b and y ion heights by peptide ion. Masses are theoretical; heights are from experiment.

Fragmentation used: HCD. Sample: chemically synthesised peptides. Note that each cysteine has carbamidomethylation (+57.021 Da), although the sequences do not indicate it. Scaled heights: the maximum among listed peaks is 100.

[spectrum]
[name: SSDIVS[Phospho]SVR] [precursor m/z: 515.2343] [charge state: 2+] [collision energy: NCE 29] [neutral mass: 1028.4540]
mz        Intensity Ion
175.07    48        b2
175.12    21        y1
274.19    5         y2
290.10    100       b3
314.15    3         y5²⁺
361.22    14        y3
370.69    7         y6²⁺
403.18    19        b4
428.20    3         y7²⁺
502.25    4         b5
528.22    45        y4
627.29    36        y5
740.37    24        y6
855.40    41        y7
942.43    6         y8

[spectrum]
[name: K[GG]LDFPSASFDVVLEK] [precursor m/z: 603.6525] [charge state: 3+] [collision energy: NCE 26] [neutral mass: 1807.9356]
mz        Intensity Ion
147.11    11        y1
276.16    9         y2
356.23    9         b2
358.19    7         b5²⁺
389.24    19        y3
401.71    10        b6²⁺
425.24    23        y7²⁺
437.23    4         b7²⁺
468.76    14        y8²⁺
471.26    11        b3
480.74    11        b8²⁺
488.31    22        y4
504.27    6         y9²⁺
587.38    26        y5
596.32    20        y11²⁺
611.79    5         b10²⁺
618.32    81        b4
661.32    7         b11²⁺
702.40    100       y6
710.86    2         b12²⁺
715.38    4         b5
802.41    30        b6
849.47    72        y7
873.45    38        b7
936.50    72        y8
960.48    21        b8
1007.54   24        y9
1094.57   17        y10
1222.57   4         b10
1321.64   2         b11

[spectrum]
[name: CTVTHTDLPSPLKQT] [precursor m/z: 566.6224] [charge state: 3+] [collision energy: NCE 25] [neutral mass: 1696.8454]
mz        Intensity Ion
120.07    12        y1
248.12    9         y2
262.09    9         b2
293.68    25        y5²⁺
350.66    3         b6²⁺
361.15    2         b3
376.22    9         y3
385.72    100       y7²⁺
408.17    46        b7²⁺
442.27    5         y8²⁺
464.71    32        b8²⁺
489.30    3         y4
513.24    18        b9²⁺
556.76    20        b10²⁺
586.36    65        y5
599.26    5         b5
605.28    3         b11²⁺
618.83    3         y11²⁺
661.82    6         b12²⁺
669.36    6         y12²⁺
673.39    25        y6
718.89    14        y13²⁺
725.87    5         b13²⁺
769.41    5         y14²⁺
770.44    57        y7
789.90    9         b14²⁺
815.34    34        b7
883.52    3         y8
928.42    66        b8
1112.50   6         b10
1322.64   5         b12

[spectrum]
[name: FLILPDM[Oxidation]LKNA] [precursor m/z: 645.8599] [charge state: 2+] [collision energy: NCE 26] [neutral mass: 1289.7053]
mz        Intensity Ion
204.10    4         y2
261.16    74        b2
332.19    4         y3
374.24    56        b3
402.70    15        y7²⁺
445.28    1         y4
459.24    6         y8²⁺
487.33    9         b4
515.78    3         y9²⁺
592.31    3         y5
707.34    2         y6
804.39    100       y7
846.44    2         b7
917.48    45        y8
959.53    2         b8
1030.56   30        y9
1087.62   1         b9
1143.64   2         y10

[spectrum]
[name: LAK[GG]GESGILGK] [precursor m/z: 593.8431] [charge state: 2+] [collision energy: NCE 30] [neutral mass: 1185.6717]
mz        Intensity Ion
147.11    9         y1
185.13    10        b2
204.13    37        y2
317.22    27        y3
427.27    43        b3
430.30    3         y4
484.29    3         b4
487.32    4         y5
501.78    75        y9²⁺
537.30    40        y10²⁺
574.36    15        y6
613.33    4         b5
700.36    2         b6
703.40    9         y7
757.38    6         b7
760.42    100       y8
870.47    15        b8
983.55    8         b9
1002.56   27        y9
1040.57   2         b10
1073.59   9         y10